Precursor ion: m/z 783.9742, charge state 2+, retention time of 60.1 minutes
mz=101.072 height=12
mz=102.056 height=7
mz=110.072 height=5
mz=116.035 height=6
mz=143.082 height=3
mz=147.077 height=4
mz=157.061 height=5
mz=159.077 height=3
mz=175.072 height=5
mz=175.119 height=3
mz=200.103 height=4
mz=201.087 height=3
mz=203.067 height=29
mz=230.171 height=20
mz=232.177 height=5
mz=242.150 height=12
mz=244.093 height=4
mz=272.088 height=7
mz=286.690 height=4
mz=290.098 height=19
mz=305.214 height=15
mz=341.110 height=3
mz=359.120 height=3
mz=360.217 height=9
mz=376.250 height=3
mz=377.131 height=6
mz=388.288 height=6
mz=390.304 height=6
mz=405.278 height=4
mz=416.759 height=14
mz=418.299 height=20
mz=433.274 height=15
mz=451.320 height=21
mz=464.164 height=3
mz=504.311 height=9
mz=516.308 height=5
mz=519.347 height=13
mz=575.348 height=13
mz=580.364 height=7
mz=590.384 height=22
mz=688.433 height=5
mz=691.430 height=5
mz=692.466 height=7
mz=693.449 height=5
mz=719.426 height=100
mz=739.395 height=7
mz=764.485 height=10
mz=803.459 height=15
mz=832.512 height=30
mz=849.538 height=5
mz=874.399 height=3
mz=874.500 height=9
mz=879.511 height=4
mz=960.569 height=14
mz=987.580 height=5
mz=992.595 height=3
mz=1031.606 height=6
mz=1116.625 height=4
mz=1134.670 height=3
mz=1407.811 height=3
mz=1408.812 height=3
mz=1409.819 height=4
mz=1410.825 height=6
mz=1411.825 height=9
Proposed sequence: [+304.2071]-QAALDALEK[+304.2071], 99%
Mods: a TMTpro tag on the N-terminus and a TMTpro tag on K9; Molecular formula: C57[13C]14H121N13[15N]4O21; Calculated mass: 1565.9274 Da; Precursor error: +4.1 ppm; Cleavages seen: 8 of 8; Neutral mass: 1565.934 Da
Fragment matches:
- Q immonium, 101.07
- E immonium, 102.06
- tag ion, 305.21
- a1, 405.28
- b1, 433.27
- y1, 451.32
- b2, 504.31
- b3, 575.35
- y2, 580.36
- b4, 688.43
- y3, 693.45
- y4, 764.49
- b5, 803.46
- b6, 874.50
- y5, 879.51
- b7, 987.58
- y6, 992.60
- b8, 1116.63
- y8, 1134.67

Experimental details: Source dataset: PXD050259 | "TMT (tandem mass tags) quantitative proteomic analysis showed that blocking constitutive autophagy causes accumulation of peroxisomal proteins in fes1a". Source organism: Arabidopsis thaliana. The study asks how autophagy contributes to acquired thermotolerance in Arabidopsis lacking the HSP70 co-chaperone FES1a. atg7 and atg7 fes1a seedlings were heat-acclimated, exposed to lethal heat stress and allowed to recover for 24 h, with unstressed seedlings as controls, in three biological replicates. Proteomes were compared by TMT quantitative proteomics. Nine-day-old seedlings were lysed in SDT buffer, digested with trypsin by FASP, and 100 µg peptides per sample were TMT-labelled. The pooled peptides were fractionated and analysed by LC-MS/MS on a Q Exactive HF. Sample details: material: seedlings; medium: MS solid medium. The protease here was trypsin. Instrument = Q Exactive HF; fragmentation = HCD.